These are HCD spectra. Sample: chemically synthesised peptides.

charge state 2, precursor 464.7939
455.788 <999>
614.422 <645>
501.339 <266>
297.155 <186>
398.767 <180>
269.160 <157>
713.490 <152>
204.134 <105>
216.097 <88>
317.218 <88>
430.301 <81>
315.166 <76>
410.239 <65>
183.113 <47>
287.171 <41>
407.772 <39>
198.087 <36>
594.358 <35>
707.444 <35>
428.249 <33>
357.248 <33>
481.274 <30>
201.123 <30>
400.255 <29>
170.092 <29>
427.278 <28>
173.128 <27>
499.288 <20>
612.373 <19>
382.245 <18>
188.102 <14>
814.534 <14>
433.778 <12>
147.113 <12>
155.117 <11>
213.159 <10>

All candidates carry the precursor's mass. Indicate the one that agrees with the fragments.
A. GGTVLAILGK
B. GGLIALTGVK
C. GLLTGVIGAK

Answer: A

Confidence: very high, 99%
Identified fragments: 147.11 is y1, 173.13 is internal-TV-CO, 183.11 is internal-TV-H2O, 188.10 is a3, 198.09 is b3-H2O, 201.12 is internal-TV, 204.13 is y2, 213.16 is internal-VL, 216.10 is b3, 287.17 is a4, 297.16 is b4-H2O, 315.17 is b4, 317.22 is y3, 357.25 is y7++, 398.77 is y8-H2O++, 400.26 is a5, 407.77 is y8++, 410.24 is b5-H2O, 427.28 is y9-H2O++, 428.25 is b5, 430.30 is y4, 455.79 is parent-H2O++, 481.27 is b6-H2O, 499.29 is b6, 501.34 is y5, 594.36 is b7-H2O, 612.37 is b7, 614.42 is y6, 707.44 is b8-H2O, 713.49 is y7, 814.53 is y8